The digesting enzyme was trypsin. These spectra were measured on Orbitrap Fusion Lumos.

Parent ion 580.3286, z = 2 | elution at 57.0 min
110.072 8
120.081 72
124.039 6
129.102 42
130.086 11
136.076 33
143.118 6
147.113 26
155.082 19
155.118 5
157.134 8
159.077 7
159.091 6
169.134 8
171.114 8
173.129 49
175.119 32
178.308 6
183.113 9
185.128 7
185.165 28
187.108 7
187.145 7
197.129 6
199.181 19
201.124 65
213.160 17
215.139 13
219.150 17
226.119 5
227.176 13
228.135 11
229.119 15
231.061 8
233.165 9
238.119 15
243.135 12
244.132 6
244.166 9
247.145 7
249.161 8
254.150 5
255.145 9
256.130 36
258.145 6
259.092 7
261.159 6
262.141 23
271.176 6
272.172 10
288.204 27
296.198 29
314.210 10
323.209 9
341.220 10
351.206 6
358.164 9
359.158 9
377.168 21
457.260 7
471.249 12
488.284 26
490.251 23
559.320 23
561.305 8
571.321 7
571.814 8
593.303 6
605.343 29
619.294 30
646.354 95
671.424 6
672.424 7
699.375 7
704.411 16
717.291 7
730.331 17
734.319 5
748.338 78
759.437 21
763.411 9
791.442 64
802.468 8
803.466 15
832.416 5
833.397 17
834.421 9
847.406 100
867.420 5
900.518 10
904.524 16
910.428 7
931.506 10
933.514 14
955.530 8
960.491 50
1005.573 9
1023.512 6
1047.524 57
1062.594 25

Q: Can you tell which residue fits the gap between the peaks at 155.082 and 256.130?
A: The two peaks differ by 101.048; this matches threonine (T), residue mass 101.048.

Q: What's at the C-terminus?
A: That is arginine (R).

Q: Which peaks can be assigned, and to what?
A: {"120.081": "F immonium", "155.082": "b2", "175.119": "y1", "228.135": "a3", "238.119": "b3-18", "255.145": "y2-17", "256.130": "b3", "272.172": "y2", "351.206": "b4-18", "571.321": "precursor-18^2+", "571.814": "precursor-17^2+", "605.343": "y5", "704.411": "y6", "791.442": "y7", "904.524": "y8", "1005.573": "y9", "1062.594": "y10"}

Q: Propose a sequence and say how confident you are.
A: PGTISVSFVPR, 99%

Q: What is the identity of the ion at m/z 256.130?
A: The identity of the m/z 256.130 peak is b3: the first 3 residues (PGT), charge 1+.

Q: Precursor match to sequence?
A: From the calculated m/z, 580.3271, an error of +2.5 ppm follows.

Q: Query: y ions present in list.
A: y1, y2, y5, y6, y7, y8, y9 and y10.